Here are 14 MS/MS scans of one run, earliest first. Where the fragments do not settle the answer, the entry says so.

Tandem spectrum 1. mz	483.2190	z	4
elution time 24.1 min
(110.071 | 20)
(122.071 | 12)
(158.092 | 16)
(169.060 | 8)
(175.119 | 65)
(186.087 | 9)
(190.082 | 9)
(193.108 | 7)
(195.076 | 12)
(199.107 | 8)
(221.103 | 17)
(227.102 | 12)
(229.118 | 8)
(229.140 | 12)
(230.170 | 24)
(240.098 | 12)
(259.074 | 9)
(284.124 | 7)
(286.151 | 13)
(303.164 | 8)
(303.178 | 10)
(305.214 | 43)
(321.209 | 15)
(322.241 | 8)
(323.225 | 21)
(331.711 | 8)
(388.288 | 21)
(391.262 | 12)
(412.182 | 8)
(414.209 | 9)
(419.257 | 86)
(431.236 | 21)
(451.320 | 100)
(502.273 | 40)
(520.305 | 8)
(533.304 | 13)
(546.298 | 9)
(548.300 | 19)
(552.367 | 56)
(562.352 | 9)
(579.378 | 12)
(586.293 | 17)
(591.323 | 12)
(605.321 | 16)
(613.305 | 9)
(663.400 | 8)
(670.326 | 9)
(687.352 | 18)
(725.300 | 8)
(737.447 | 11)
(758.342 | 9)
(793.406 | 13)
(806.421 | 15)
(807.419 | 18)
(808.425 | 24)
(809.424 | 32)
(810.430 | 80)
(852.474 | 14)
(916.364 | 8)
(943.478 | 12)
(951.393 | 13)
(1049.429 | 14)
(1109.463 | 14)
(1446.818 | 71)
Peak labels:
y_1 175.119
y_2 303.178
y_3 431.236
y_4 502.273
y_6 687.352
y_8 951.393
y_10 1109.463
b_1 419.257
b_2 548.300
b_3 605.321
y_1-NH3 158.092
y_2-NH3 286.151
y_3-NH3 414.209
y_5-NH3 613.305
y_6-NH3 670.326
a_1 391.262
a_2 520.305
whole tag 305.214
First choice: (+304.21)-NEGSESAPEGQAQQR and a calcium ion in place of two protons (+37.947 Da), position not fixed by the fragments, probable, 90%
Organism: Mus musculus

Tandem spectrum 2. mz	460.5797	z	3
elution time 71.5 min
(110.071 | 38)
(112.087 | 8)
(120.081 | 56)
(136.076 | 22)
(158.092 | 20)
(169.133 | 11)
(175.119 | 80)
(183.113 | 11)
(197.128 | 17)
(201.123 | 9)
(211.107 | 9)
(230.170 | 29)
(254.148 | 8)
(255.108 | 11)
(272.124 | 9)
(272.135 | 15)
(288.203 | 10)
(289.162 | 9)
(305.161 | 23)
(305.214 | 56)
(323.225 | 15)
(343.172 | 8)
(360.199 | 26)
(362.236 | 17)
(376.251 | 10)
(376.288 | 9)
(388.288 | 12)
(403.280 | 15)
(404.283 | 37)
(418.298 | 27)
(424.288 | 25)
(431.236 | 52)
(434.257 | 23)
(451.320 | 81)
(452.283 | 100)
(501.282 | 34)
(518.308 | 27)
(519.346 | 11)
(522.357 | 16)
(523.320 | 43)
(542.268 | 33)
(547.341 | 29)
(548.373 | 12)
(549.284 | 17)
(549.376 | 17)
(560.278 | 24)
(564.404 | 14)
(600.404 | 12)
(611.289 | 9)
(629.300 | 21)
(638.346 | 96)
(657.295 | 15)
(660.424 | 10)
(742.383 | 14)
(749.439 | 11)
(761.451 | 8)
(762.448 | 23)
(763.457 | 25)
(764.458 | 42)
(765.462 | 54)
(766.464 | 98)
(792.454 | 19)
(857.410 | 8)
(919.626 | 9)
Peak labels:
y_1 175.119
y_2 289.162
y_3 360.199
y_4 431.236
y_5 560.278
y_6 629.300
y_7 742.383
y_8 857.410
b_1 452.283
b_2 523.320
b_3 638.346
y_1-NH3 158.092
y_2-NH3 272.135
y_3-NH3 343.172
y_5-H2O 542.268
y_6-H2O 611.289
a_1 424.288
internal-EAA 272.124
Imm-R-NH3 112.087
Imm-F 120.081
whole tag 305.214
First choice: (+304.21)-FADLS(-18.01)EAANR, probable, 85%
PTMs: a TMTpro tag on the N-terminus and dehydration on S5
Error: +0.5 ppm
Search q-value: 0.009
Organism: Mus musculus
Residues whose order the peaks leave open: none

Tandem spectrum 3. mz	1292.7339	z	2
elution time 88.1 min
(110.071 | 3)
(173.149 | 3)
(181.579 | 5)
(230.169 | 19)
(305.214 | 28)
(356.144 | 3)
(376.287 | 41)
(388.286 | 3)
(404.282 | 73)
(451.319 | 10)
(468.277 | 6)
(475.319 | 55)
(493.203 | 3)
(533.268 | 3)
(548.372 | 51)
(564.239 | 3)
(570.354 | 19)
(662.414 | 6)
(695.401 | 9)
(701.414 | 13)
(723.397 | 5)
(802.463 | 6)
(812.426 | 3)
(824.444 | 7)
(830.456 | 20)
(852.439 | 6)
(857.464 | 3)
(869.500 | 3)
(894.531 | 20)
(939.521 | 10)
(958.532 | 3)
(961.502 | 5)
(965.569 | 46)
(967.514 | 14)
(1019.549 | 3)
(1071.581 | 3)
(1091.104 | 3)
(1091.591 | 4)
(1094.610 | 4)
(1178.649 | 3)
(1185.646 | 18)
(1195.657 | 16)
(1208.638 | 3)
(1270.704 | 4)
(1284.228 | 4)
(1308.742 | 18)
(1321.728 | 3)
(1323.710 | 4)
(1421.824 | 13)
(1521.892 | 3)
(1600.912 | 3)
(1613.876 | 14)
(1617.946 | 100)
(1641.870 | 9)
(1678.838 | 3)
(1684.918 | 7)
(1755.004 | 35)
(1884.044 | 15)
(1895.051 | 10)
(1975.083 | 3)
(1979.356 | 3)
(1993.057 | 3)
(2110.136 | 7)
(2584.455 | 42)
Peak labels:
y_1 451.319
y_2 548.372
y_3 662.414
y_7 1094.610
y_8 1195.657
y_9 1308.742
y_10 1421.824
y_12 1617.946
y_13 1755.004
y_14 1884.044
y_16 2110.136
b_1 404.282
b_2 475.319
b_4 701.414
b_5 830.456
b_6 967.514
b_10^2 695.401
b_12 1641.870
y_12-NH3 1600.912
y_13-NH3^2 869.500
a_1 376.287
a_5 802.463
a_6 939.521
a_12 1613.876
precursor-NH3^2 1284.228
precursor 2584.455
internal-PEE 356.144
internal-PEEH 493.203
Imm-H 110.071
whole tag 305.214
First choice: (+304.21)-VAPEEHPVLLTEAPLNPK(+304.21), carrying a sodium ion in place of a proton (+21.982 Da) at an undetermined site, probable, 90%

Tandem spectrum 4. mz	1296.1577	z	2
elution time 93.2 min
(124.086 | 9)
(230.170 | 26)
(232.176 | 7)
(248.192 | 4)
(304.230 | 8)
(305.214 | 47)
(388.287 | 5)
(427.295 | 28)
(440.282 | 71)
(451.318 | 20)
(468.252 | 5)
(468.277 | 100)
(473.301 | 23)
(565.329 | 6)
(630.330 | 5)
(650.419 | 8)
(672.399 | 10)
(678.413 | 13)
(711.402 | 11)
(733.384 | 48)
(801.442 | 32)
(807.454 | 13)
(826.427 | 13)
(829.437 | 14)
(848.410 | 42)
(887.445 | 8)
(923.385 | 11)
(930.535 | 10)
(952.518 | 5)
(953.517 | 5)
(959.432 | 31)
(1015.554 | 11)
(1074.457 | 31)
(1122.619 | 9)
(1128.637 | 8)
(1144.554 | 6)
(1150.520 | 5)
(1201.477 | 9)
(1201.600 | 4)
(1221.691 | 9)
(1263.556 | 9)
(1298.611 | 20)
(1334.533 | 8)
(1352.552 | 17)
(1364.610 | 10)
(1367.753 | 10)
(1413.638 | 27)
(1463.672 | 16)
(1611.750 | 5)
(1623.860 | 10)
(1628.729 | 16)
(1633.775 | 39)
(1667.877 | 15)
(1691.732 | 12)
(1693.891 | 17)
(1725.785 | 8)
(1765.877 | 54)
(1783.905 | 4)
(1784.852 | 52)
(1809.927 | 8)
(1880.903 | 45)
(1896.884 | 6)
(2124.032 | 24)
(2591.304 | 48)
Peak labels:
y_1 451.318
y_3 711.402
y_4 826.427
y_7 1263.556
y_8 1364.610
y_12 1784.852
y_15 2124.032
b_1 468.277
b_2 565.329
b_3 678.413
b_4 807.454
b_12 1765.877
b_13 1880.903
y_13-NH3 1896.884
a_1 440.282
a_3 650.419
precursor 2591.304
whole tag 305.214
First choice: (+304.21)-YPIEHGIITNWDDMEK(+304.21) and a sodium ion in place of a proton (+21.982 Da), position not fixed by the fragments, probable, 90%

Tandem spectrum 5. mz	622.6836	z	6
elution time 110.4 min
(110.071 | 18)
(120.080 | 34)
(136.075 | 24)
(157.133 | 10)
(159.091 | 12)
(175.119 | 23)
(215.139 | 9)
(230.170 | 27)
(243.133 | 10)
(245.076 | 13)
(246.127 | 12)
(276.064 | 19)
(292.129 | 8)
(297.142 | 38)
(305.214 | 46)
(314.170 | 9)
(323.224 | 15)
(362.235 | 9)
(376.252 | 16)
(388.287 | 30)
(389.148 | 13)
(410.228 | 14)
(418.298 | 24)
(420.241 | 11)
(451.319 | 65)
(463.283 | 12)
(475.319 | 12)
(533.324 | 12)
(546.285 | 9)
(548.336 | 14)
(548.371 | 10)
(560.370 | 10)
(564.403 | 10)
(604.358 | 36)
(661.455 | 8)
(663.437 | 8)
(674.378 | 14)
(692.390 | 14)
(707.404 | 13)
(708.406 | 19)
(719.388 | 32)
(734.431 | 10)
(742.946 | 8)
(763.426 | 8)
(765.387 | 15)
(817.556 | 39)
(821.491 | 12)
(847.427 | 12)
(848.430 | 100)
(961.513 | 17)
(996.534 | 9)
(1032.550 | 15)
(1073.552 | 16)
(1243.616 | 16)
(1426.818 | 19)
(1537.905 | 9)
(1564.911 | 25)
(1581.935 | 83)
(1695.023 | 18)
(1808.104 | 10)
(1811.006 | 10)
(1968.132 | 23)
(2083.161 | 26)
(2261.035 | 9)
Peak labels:
y_1 175.119
y_4 817.556
y_9^3 463.283
y_10^2 742.946
y_11 1581.935
y_12 1695.023
y_13 1808.104
y_14 1968.132
y_15 2083.161
b_2 548.336
b_4 692.390
b_5 763.426
y_10-NH3^2 734.431
y_11-NH3 1564.911
b_4-H2O 674.378
b_9-H2O^2 546.285
internal-LEA 314.170
internal-LDC(+57.02) 389.148
whole tag 305.214
First choice: (+304.21)-KDGSASGTTLLEALDC(+57.02)ILPPTRPTDK(+304.21)PLR, likely, 65%; alternatively K(+304.21)DGSASGTTLLEALDC(+57.02)ILPPTRPTDK(+304.21)PLR, unlikely, 20%
The site of the modification is ambiguous.
Organism: Mus musculus

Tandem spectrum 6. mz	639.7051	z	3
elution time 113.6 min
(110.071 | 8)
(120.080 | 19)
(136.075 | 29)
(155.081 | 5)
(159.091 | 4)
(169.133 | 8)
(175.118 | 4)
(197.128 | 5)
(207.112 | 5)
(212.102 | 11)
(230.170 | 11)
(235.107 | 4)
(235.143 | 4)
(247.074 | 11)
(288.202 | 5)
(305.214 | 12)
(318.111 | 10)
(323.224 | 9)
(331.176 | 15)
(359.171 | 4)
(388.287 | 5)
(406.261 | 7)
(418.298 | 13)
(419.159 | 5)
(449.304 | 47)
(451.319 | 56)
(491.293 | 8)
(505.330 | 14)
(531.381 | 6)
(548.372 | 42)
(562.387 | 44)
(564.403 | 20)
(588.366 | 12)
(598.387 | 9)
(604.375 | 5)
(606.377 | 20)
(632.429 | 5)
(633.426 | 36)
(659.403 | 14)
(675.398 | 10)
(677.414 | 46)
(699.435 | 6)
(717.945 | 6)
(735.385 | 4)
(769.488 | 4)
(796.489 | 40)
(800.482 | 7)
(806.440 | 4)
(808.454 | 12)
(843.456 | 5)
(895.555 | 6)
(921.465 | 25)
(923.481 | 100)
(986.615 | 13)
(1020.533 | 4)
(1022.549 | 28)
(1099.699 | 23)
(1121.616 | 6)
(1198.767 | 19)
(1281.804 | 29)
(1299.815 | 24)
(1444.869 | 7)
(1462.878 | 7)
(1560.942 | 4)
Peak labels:
y_1 451.319
y_2 564.403
b_1 406.261
b_2 505.330
b_3 606.377
b_4 677.414
b_6 921.465
b_7 1020.533
b_3-H2O 588.366
b_4-H2O 659.403
b_5-H2O 806.440
Imm-Y 136.075
whole tag 305.214
First choice: (+304.21)-TVTAM(+15.99)D(-18.01)VVYALK(+304.21), probable, 90%
PTMs: a TMTpro tag on the N-terminus, oxidation on M5, dehydration on D6 and a TMTpro tag on K12
Error: -0.2 ppm
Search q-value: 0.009
Residues whose order the peaks leave open: M5-D6, V8-A10

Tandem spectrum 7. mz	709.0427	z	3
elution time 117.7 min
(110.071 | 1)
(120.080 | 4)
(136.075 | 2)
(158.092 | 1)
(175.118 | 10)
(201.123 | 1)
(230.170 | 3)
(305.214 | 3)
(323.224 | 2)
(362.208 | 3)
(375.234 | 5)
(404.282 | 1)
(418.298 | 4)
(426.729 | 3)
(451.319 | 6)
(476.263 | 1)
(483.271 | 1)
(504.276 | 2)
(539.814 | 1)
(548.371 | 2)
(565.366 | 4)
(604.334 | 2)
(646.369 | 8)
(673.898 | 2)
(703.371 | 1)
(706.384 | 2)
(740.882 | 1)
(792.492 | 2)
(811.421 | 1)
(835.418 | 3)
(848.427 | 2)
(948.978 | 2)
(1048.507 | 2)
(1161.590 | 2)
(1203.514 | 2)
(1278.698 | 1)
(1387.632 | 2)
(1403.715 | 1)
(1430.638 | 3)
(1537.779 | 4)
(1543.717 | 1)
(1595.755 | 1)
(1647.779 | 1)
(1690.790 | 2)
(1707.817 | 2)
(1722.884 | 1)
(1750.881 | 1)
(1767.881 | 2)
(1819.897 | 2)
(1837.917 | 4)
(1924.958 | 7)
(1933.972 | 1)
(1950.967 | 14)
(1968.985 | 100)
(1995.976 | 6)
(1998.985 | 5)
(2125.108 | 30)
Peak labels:
y_1 175.118
y_3 375.234
y_4 504.276
y_7 835.418
y_15 1707.817
b_1 418.298
b_2 565.366
b_5 792.492
b_13 1750.881
b_14 1837.917
y_1-NH3 158.092
y_10-NH3 1203.514
y_13-NH3 1430.638
y_14-NH3 1543.717
y_15-NH3 1690.790
b_14-H2O 1819.897
a_13 1722.884
precursor-NH3^3 703.371
precursor 2125.108
Imm-F 120.080
whole tag 305.214
First choice: (+304.21)-LFIGGLSFETTEESLR + a sodium ion in place of a proton (+21.982 Da) (site open), probable, 90%
Organism: Mus musculus

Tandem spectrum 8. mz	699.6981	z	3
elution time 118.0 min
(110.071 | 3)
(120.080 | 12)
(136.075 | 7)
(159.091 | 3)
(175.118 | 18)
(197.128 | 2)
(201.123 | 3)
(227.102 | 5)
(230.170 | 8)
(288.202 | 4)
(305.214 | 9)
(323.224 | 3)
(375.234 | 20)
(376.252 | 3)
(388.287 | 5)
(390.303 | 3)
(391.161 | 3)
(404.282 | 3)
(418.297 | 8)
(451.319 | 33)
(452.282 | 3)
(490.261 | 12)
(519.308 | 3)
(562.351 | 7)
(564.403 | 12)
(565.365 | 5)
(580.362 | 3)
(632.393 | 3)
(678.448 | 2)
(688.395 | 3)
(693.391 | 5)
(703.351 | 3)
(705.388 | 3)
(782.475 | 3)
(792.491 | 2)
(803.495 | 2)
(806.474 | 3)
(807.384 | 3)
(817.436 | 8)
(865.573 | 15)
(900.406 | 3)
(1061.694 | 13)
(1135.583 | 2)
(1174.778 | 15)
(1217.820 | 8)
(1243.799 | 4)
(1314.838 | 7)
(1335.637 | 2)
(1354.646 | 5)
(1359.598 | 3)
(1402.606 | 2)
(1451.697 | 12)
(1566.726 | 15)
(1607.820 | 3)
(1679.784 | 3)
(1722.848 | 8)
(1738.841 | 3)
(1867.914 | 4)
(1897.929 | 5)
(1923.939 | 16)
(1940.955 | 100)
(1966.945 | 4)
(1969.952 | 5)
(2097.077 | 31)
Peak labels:
y_1 175.118
y_2 288.202
y_3 375.234
y_4 490.261
y_7 807.384
y_15 1679.784
b_1 418.297
b_2 565.365
b_3 678.448
b_5 792.491
b_12 1607.820
b_13 1722.848
y_13-NH3 1402.606
a_1 390.303
precursor 2097.077
Imm-F 120.080
whole tag 305.214
First choice: (+304.21)-LFIGGLSFETTDDSLR, carrying a sodium ion in place of a proton (+21.982 Da) at an undetermined site, probable, 90%

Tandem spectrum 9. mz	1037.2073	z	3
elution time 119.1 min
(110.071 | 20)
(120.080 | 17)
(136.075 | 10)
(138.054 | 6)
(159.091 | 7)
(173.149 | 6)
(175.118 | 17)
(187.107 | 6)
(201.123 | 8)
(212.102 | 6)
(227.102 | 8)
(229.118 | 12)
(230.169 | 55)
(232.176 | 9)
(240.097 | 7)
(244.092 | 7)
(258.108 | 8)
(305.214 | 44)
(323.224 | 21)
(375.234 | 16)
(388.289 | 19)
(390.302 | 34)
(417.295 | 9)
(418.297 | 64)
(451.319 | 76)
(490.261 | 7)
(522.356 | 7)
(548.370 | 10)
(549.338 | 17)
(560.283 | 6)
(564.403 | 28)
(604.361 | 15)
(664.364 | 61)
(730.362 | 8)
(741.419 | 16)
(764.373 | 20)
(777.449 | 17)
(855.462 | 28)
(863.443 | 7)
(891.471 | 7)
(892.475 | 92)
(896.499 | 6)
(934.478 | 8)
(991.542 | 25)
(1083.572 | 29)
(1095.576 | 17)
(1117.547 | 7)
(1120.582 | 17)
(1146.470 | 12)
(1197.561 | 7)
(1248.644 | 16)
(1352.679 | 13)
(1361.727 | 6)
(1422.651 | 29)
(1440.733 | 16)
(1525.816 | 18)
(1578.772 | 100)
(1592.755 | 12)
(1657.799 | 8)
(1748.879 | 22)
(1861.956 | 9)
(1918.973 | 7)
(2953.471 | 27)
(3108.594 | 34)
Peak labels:
y_1 451.319
y_2 564.403
y_8 1352.679
y_10 1578.772
y_12 1748.879
y_13 1861.956
b_1 418.297
b_2 549.338
b_3 664.364
b_4 777.449
b_5 892.475
b_6 991.542
b_7 1120.582
b_8 1248.644
b_9 1361.727
a_1 390.302
internal-DL-CO 201.123
internal-PE 227.102
internal-DL 229.118
internal-EQ-H2O 240.097
internal-EQ 258.108
Imm-Y 136.075
whole tag 305.214
First choice: (+304.21)-LMDLDVEQLGIPEQEYSC(+57.02)VIK(+304.21) with a sodium ion in place of a proton (+21.982 Da) (unlocalised), probable, 90%
Organism: Mus musculus

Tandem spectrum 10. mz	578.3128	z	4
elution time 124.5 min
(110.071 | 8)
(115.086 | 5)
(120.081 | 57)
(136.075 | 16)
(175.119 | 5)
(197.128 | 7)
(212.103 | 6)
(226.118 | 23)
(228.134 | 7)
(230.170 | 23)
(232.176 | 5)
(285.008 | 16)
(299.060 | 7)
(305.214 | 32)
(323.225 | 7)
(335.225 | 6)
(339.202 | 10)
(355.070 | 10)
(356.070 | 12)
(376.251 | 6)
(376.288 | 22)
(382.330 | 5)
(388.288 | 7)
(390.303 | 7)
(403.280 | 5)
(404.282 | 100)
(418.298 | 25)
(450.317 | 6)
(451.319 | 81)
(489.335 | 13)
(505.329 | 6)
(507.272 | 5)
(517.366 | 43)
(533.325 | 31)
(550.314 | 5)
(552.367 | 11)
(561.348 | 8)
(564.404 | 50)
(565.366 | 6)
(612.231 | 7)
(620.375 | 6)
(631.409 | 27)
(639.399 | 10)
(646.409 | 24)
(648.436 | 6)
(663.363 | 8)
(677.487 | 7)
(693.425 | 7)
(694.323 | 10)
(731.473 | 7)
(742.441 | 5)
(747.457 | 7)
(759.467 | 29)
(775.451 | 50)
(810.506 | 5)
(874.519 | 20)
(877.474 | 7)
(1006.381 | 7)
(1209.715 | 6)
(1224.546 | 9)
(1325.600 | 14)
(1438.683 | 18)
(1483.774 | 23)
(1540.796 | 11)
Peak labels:
y_1 451.319
y_2 552.367
y_3 639.399
y_8 1224.546
y_9 1325.600
y_10 1438.683
b_1 404.282
b_2 517.366
b_3 631.409
b_4 759.467
b_10 1483.774
b_11 1540.796
b_4-NH3 742.441
a_1 376.288
a_4 731.473
whole tag 305.214
First choice: (+304.21)-VINQILTEMDGMSTK(+304.21) with a sodium ion in place of a proton (+21.982 Da); the site is not settled, probable, 90%
Organism: Mus musculus

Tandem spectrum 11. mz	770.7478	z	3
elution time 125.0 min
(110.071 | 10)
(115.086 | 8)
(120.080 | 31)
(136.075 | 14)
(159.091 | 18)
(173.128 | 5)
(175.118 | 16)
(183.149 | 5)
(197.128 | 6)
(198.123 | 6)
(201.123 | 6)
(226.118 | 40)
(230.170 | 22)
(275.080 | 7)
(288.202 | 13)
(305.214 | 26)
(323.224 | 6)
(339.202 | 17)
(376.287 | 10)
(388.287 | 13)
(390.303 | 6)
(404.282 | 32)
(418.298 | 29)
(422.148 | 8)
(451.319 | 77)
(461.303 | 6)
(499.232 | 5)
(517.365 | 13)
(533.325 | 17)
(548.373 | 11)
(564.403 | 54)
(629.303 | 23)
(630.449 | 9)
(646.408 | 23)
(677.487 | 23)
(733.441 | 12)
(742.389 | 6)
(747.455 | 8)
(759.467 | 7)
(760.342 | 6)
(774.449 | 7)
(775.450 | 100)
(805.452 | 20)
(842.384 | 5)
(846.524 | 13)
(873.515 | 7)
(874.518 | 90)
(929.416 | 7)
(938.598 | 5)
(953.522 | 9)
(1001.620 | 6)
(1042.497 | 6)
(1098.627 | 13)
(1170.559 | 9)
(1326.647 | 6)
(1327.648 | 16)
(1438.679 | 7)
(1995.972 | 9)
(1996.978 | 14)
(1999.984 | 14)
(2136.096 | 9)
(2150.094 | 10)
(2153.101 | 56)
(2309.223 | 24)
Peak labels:
y_1 451.319
y_10 1438.679
b_1 404.282
b_2 517.365
b_4 759.467
a_1 376.287
whole tag 305.214
First choice: (+304.21)-VINQILTEMDGMSTK(+304.21), carrying a sodium ion in place of a proton (+21.982 Da) at an undetermined site, possible, 40%

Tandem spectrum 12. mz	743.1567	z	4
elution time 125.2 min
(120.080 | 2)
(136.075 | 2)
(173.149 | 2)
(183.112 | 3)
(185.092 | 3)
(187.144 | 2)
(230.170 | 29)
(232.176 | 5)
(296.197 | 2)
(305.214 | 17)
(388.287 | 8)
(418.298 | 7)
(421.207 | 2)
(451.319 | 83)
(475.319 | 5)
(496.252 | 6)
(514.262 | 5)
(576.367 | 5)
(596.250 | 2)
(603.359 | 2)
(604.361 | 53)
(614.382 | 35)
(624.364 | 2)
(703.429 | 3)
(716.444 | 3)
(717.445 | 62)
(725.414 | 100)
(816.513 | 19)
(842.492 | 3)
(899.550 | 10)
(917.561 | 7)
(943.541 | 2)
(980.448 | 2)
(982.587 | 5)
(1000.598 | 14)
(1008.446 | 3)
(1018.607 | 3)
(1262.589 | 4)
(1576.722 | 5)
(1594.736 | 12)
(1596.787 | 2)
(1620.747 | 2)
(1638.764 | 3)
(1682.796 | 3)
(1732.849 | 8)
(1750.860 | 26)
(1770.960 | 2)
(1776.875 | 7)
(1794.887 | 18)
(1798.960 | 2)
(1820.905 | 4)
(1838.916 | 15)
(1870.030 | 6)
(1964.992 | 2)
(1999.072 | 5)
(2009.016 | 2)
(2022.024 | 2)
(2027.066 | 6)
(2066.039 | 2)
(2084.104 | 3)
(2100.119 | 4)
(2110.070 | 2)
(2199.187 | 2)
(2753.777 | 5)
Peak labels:
y_1 451.319
y_2 614.382
y_4 842.492
y_5 943.541
y_13 1838.916
b_1 418.298
b_2 475.319
b_3 604.361
b_4 717.445
b_5 816.513
b_6 917.561
b_7 1018.607
b_16 2027.066
y_3-H2O 725.414
y_13-H2O 1820.905
b_6-H2O 899.550
b_7-H2O 1000.598
a_3 576.367
a_16 1999.072
Imm-F 120.080
Imm-Y 136.075
whole tag 305.214
First choice: (+304.21)-LGEIVTTIPTIGFNVETVEYK(+304.21) + a calcium ion in place of two protons (+37.947 Da) (site open), probable, 90%

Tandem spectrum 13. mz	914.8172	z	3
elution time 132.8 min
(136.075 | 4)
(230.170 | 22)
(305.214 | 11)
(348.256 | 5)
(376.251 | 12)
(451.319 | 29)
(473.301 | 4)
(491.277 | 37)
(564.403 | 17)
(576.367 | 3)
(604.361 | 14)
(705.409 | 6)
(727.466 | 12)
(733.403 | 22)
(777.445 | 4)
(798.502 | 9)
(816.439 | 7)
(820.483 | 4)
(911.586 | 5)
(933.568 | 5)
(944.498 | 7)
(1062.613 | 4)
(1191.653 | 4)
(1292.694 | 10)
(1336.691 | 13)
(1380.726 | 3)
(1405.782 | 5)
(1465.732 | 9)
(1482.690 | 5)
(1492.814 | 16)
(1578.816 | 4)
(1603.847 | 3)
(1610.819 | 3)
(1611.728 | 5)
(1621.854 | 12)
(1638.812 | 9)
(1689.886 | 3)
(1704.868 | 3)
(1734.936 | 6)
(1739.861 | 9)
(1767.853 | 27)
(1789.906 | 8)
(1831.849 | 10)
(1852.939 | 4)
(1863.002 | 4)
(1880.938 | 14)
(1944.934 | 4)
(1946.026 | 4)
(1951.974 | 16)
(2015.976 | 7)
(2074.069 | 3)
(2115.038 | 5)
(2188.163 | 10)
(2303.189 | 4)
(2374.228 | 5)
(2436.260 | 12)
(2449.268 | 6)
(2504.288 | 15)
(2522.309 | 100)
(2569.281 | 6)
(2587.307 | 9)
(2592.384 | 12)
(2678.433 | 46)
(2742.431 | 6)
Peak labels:
y_1 451.319
y_2 564.403
y_3 727.466
y_4 798.502
y_5 911.586
y_6 1062.613
y_7 1191.653
y_8 1292.694
y_9 1405.782
y_10 1492.814
y_11 1621.854
y_12 1734.936
y_13 1863.002
b_1 376.251
b_2 491.277
b_3 604.361
b_4 733.403
b_13 1831.849
b_14 1944.934
b_15 2015.976
y_11-H2O 1603.847
y_14-CH4SO 1946.026
y_16-CH4SO 2188.163
y_17-CH4SO 2303.189
b_5-CH4SO 816.439
b_6-CH4SO 944.498
b_13-CH4SO 1767.853
b_14-CH4SO 1880.938
b_15-CH4SO 1951.974
b_16-CH4SO 2115.038
a_1 348.256
a_3 576.367
a_4 705.409
precursor 2742.431
Imm-Y 136.075
whole tag 305.214
First choice: (+304.21)-ADLEM(+15.99)QIESLTEELAYLK(+304.21) + a sodium ion in place of a proton (+21.982 Da) (site open), probable, 90%
Organism: Homo sapiens

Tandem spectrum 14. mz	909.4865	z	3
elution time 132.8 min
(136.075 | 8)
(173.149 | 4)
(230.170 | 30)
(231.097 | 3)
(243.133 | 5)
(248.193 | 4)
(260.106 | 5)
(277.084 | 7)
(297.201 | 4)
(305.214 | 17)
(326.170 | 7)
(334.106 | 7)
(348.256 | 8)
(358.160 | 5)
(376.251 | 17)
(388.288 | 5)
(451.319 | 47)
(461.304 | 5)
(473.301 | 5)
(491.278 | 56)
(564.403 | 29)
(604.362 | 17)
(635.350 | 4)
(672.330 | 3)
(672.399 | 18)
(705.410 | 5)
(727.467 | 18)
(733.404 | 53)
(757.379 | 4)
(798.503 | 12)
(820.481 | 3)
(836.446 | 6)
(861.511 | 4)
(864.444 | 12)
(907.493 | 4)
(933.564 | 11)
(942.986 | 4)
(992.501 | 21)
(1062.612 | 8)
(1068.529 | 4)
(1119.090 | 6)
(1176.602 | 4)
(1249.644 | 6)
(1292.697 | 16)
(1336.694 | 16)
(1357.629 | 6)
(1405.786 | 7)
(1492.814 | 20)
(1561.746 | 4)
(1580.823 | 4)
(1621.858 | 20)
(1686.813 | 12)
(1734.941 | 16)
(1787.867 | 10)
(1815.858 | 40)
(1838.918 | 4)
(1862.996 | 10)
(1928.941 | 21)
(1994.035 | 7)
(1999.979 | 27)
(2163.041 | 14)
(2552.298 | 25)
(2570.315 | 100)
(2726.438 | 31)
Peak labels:
y_1 451.319
y_2 564.403
y_3 727.467
y_4 798.503
y_8 1292.697
y_9 1405.786
y_10 1492.814
y_11 1621.858
y_12 1734.941
y_13 1862.996
y_14 1994.035
b_1 376.251
b_2 491.278
b_3 604.362
b_4 733.404
b_5 864.444
b_6 992.501
b_12 1686.813
b_13 1815.858
b_14 1928.941
b_15 1999.979
b_16 2163.041
a_1 348.256
a_4 705.410
a_5 836.446
a_13 1787.867
precursor 2726.438
internal-LE 243.133
internal-MQ 260.106
internal-DLE 358.160
Imm-Y 136.075
whole tag 305.214
First choice: (+304.21)-ADLEMQIESLTEELAYLK(+304.21) plus a sodium ion in place of a proton (+21.982 Da), site not determined, probable, 90%
Organism: Homo sapiens

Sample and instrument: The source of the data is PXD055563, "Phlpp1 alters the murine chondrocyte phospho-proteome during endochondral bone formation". Taxon: Mus musculus. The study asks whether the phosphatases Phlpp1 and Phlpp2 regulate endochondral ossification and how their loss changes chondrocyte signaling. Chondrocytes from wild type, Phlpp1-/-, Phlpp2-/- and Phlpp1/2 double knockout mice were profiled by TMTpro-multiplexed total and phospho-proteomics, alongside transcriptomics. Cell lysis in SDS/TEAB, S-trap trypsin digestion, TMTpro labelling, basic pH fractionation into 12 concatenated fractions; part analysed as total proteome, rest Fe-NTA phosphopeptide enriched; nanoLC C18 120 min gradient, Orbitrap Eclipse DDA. Sample details: material: chondrocytes; extract: total protein (unenriched); fraction: 02. Enzymatic digestion was performed using trypsin.